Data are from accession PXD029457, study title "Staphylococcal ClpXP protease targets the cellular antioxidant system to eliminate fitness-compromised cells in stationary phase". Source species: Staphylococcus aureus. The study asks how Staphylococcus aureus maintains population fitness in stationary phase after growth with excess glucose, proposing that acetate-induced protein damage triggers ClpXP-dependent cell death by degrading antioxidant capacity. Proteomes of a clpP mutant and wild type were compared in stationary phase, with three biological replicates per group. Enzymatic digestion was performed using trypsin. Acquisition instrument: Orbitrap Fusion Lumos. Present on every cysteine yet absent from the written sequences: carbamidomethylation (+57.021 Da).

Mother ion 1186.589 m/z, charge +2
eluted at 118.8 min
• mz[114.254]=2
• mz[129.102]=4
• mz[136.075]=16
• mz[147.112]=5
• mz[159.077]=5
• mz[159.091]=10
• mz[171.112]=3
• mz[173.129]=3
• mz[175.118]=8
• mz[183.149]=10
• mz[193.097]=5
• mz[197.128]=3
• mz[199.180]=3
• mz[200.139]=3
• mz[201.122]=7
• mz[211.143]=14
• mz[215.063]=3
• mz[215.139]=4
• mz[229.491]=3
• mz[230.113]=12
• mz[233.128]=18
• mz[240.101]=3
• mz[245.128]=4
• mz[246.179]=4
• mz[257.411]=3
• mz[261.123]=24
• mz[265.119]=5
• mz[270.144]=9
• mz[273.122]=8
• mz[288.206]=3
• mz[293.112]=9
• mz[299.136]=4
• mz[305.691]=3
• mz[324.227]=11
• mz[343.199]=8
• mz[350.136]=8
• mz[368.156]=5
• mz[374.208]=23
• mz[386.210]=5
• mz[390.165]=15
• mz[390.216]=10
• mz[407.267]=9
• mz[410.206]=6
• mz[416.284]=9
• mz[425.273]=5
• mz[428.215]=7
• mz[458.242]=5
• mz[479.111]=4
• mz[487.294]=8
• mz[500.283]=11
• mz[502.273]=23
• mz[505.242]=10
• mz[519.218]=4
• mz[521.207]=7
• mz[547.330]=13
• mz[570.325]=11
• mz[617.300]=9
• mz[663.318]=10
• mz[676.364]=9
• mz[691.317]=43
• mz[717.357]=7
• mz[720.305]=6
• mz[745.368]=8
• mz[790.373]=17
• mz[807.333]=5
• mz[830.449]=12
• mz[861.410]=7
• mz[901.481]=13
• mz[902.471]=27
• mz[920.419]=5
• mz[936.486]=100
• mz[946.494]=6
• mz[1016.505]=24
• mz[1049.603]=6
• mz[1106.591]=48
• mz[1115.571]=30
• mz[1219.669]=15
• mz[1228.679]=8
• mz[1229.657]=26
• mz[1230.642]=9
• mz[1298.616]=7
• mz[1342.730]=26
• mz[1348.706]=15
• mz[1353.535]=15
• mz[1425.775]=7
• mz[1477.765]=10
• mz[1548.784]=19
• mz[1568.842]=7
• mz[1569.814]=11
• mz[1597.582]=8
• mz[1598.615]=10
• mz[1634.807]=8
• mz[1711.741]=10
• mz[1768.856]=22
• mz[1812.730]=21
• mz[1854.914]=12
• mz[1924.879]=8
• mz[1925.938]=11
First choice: SSLSAASGYAEEIGLPYEMGLVK (prob. 0.98)
PTMs: none
Matched intensity: 32%
Bond coverage: 12 of 22
Source protein: Amidophosphoribosyltransferase (purF, P65831)
Peptide ends: one end was not made by the enzyme
Marked peaks: 147.11 (y1); 246.18 (y2); 416.28 (y4); 547.33 (y5); 676.36 (y6); 936.49 (y8); 1106.59 (y10); 1219.67 (y11); 1348.71 (y12); 1477.77 (y13); 1548.78 (y14); 1768.86 (y16); 129.10 (y1-H2O); 270.14 (b3-H2O); 428.22 (b5-H2O); 230.11 (int(SAA)); 374.21 (int(LPY)); 390.17 (int(PYE)); 521.21 (int(PYEM)); 136.08 (imm. Y)